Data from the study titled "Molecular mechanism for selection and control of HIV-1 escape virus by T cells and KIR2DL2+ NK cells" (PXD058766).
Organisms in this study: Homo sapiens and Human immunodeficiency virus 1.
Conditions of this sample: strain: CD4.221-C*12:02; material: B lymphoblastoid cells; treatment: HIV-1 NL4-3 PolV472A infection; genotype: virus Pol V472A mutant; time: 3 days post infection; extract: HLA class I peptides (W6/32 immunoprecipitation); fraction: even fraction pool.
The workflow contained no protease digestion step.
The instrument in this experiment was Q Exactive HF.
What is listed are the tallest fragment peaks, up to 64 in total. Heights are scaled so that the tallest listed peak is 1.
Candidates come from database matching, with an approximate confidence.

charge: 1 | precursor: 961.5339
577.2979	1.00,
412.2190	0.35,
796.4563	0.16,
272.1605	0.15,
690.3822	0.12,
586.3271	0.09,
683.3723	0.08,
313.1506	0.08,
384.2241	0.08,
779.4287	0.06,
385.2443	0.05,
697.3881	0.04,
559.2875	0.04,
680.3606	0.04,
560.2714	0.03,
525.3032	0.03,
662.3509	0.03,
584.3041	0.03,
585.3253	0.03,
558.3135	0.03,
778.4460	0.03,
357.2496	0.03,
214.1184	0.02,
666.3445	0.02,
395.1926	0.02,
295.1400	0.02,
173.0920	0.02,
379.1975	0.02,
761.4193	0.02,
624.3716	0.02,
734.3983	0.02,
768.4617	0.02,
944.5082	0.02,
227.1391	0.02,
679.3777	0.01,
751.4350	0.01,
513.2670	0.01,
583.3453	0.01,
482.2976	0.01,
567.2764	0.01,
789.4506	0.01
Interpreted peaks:
* 379.20 = y3 +NVF
* 577.30 = y5 +PT
* 690.38 = y6 +I
* 789.45 = y7 +V
* 173.09 = b2 +TA
* 272.16 = b3 +V
* 385.24 = b4 +I
* 482.30 = b5 +P
* 583.35 = b6 +T
* 697.39 = b7 +N
* 796.46 = b8 +V
* 559.29 = y5-H2O
* 560.27 = y5-NH3
* 679.38 = b7-H2O
* 680.36 = b7-NH3
* 778.45 = b8-H2O
* 779.43 = b8-NH3
* 357.25 = a4
* 768.46 = a8
* 944.51 = precursor-NH3
* 214.12 = NV internal
* 295.14 = PTN-H2O internal
* 313.15 = PTN internal
* 412.22 = PTNV internal
Putative IDs: {"TAVIPTNVF": 0.99}
Modified residues: none | Explained intensity: 81% | Measured neutral mass: 960.527 Da | Order not shown by the fragments: T1-A2